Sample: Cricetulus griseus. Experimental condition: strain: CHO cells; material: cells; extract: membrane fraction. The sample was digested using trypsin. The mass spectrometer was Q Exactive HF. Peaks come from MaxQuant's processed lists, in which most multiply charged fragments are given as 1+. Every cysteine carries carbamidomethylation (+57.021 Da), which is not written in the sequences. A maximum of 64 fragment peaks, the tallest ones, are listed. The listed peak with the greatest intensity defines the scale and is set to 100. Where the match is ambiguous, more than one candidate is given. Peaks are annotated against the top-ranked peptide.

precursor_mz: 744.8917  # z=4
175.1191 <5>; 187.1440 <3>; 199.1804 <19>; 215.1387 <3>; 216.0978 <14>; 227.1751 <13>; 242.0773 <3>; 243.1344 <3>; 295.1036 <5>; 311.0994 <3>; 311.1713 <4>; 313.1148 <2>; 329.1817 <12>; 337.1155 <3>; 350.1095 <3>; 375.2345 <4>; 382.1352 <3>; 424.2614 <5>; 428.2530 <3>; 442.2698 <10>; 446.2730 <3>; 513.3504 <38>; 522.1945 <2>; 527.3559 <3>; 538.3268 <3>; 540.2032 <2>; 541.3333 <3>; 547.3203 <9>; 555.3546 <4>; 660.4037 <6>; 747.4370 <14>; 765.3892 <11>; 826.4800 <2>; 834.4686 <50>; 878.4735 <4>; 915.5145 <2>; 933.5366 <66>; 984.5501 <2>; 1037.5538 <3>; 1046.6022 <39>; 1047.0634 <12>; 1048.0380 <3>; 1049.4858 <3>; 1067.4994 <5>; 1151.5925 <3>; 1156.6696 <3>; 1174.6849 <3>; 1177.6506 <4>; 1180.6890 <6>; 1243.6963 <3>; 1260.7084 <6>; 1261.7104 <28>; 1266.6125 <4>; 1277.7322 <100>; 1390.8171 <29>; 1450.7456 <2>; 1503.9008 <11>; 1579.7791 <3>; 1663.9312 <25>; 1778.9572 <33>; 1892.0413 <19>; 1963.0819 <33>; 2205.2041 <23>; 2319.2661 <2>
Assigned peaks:
175.12 → y1 +R
513.35 → y4 +KPL
826.48 → y7 +PTD
1180.69 → y10 +PTR
1277.73 → y11 +P
1390.82 → y12 +L
1503.90 → y13 +I
1663.93 → y14 +C
1778.96 → y15 +D
1892.04 → y16 +L
1963.08 → y17 +A
2205.20 → y19 +LE
1260.71 → y22²⁺ +TTL
242.08 → b3 +D(-18.01)GS
313.11 → b4 +A
1037.55 → y18-H2O²⁺
295.10 → b4-H2O
382.14 → b5-H2O
540.20 → b7-H2O
1067.50 → b12-H2O
187.14 → int. TL-CO
199.18 → int. LL-CO
215.14 → int. TL
216.10 → int. GSA
227.18 → int. LL
243.13 → int. LE
Shortlist:
1) D(-18.01)GSASGTTLLEALDCILPPTRPTDKPLR (confidence 60%)
2) DGS(-18.01)ASGTTLLEALDCILPPTRPTDKPLR (confidence 25%)